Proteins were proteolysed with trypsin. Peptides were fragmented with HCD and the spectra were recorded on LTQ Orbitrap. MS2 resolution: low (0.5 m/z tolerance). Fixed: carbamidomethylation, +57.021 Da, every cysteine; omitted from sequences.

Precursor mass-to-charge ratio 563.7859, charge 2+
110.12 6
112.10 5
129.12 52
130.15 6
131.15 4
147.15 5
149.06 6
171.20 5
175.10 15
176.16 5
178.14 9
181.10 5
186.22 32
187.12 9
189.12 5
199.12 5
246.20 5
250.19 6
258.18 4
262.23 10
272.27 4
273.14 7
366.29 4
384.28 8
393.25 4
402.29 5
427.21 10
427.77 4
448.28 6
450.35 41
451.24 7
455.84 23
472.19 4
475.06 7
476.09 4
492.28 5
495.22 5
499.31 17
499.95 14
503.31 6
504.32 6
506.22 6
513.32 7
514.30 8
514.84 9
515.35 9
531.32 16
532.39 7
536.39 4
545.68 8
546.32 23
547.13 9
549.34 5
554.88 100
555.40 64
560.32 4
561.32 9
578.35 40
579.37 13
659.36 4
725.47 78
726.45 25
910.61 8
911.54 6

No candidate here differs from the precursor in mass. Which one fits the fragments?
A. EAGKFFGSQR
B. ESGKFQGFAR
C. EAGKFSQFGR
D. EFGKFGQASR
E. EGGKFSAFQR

B: ESGKFQGFAR.

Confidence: 99%
Assigned peaks: y1 175.10, a2 189.12, b2-H2O 199.12, b4-H2O 384.28, y3 393.25, b4 402.29, y7(2+) 427.21, y4 450.35, y4 iso1 451.24, y8(2+) 455.84, y9(2+) 499.31, b5-H2O 531.32, b5 549.34, precursor-H2O(2+) 554.88, y5-NH3 561.32, y5 578.35, y5 iso1 579.37, b6-H2O 659.36, y6 725.47, y6 iso1 726.45, y8 910.61, y8 iso1 911.54